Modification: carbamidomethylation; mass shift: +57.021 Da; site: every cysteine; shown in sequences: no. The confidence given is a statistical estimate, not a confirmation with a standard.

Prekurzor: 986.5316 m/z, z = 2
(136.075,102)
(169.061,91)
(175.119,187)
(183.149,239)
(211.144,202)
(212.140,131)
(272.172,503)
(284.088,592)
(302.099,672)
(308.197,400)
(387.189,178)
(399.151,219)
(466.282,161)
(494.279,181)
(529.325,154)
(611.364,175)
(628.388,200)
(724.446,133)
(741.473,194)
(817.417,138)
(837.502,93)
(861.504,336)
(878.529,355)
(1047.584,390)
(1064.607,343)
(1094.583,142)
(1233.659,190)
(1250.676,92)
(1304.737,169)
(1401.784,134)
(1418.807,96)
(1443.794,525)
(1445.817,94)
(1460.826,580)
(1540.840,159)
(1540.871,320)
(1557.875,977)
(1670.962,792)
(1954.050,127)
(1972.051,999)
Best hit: EGDLPPLWWHIVTRPR
Reliability: 0.99
Other contenders: none found
Modifications: none; Monoisotopic mass: 1971.0479 Da; Mass error: +0.4 ppm; Bond coverage: 11 of 15; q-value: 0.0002; Protein match: NADH dehydrogenase [ubiquinone] 1 beta subcomplex subunit 9 (Ndufb9, Q9CQJ8); Location: 160-175; Organism: Mus musculus; Observed mass: 1971.049 Da; Residues whose order the peaks leave open: E1-D3, P6-L7, T13-R14
Labelled peaks:
175.119	y(1)
272.172	y(2)
529.325	y(4)
628.388	y(5)
741.473	y(6)
878.529	y(7)
1064.607	y(8)
1250.676	y(9)
1460.826	y(11)
1557.875	y(12)
1670.962	y(13)
302.099	b(3)
611.364	y(5)-17
724.446	y(6)-17
861.504	y(7)-17
1047.584	y(8)-17
1233.659	y(9)-17
1443.794	y(11)-17
1540.840	y(12)-17
169.061	b(2)-18
284.088	b(3)-18
1972.051	prec
183.149	internal LP-28
211.144	internal LP
308.197	internal LPP
494.279	internal PPLW
817.417	internal PPLWWH

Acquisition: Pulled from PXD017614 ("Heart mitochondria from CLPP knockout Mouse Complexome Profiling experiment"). This one is from Mus musculus. Experimental condition: material: heart mitochondria; extract: digitonin, BN-PAGE gel slices. For digestion, trypsin was used. Spectra from Q Exactive. Where isotope peaks gave a fragment's charge, it was converted to its singly charged m/z.